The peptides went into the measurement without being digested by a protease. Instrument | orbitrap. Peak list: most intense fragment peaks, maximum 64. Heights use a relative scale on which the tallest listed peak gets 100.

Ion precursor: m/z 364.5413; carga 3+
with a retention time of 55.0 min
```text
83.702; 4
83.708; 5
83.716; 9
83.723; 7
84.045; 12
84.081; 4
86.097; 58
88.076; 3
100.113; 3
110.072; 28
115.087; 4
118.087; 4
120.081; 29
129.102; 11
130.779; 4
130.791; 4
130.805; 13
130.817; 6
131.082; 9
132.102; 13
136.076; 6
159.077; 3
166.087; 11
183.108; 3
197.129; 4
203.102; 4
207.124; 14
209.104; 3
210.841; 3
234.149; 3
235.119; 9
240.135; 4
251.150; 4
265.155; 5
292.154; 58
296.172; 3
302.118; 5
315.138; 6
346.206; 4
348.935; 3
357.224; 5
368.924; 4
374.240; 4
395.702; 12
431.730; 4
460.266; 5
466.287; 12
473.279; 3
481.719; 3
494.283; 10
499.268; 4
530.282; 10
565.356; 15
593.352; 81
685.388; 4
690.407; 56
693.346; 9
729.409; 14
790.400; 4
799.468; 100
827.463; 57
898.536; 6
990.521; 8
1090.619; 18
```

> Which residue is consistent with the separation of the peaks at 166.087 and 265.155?
That is a gap of 99.068, so it matches valine (V) (residue mass 99.068).

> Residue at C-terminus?
It is phenylalanine (F).

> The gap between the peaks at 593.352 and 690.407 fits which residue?
The gap amounts to 97.055; the matching residue is proline (P) at residue mass 97.053.

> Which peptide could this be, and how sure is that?
#1 HRSIVPHVF (prob. 0.99)

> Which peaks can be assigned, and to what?
166.09 -> y1; 265.16 -> y2; 499.27 -> y4; 494.28 -> b4; 593.35 -> b5; 690.41 -> b6; 827.46 -> b7; 466.29 -> a4; 565.36 -> a5; 799.47 -> a7; 197.13 -> int. VP; 207.12 -> int. PH-CO; 235.12 -> int. PH; 357.22 -> int. RSI; 86.10 -> imm(L/I); 110.07 -> imm(H); 120.08 -> imm(F)

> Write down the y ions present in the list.
y1, y2 and y4.

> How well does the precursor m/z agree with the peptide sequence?
We calculate m/z 364.5418, so the error is -1.4 ppm.

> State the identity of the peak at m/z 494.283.
m/z 494.283: b4, the first 4 residues (HRSI), charge 1+.

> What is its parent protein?
Ubiquitin carboxyl-terminal hydrolase 11 (USP11, P51784), residues 374 to 382.